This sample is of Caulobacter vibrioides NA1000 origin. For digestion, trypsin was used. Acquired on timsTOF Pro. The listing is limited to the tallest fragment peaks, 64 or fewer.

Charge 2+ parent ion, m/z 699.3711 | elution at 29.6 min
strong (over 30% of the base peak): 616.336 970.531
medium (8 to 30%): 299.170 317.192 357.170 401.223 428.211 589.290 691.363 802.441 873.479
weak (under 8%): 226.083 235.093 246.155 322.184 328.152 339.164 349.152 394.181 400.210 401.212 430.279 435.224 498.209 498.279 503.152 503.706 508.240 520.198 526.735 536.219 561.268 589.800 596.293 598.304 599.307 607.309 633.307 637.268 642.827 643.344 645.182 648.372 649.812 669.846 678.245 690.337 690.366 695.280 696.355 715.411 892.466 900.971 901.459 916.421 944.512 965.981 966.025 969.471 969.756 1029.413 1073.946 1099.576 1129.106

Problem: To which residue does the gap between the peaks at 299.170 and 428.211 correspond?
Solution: gap=129.041; residue=glutamate (E); residue mass=129.043

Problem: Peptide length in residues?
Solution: 14 residues in total.

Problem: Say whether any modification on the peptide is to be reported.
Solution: No reportable modification.

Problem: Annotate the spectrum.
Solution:
mz,ion
246.16,y2 +AR
317.19,y3 +A
430.28,y4 +L
616.34,y6 +GE
715.41,y7 +V
802.44,y8 +S
873.48,y9 +A
970.53,y10 +P
1099.58,y11 +E
607.31,y12^2 +N
642.83,y13^2 +A
299.17,b3 +LAN
428.21,b4 +E
596.29,b6 +PA
599.31,y6-17
598.30,y12-18^2
508.24,b5-17
690.37,parent-18^2

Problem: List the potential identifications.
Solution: LANEPASVGELAAR
How sure: confident

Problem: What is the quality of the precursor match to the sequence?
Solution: Since the calculated m/z is 699.3728, the error works out to -2.4 ppm.

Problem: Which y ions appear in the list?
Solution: y2, y3, y4, y6, y7, y8, y9, y10, y11, y12 and y13.

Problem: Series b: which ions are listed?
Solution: b3, b4 and b6.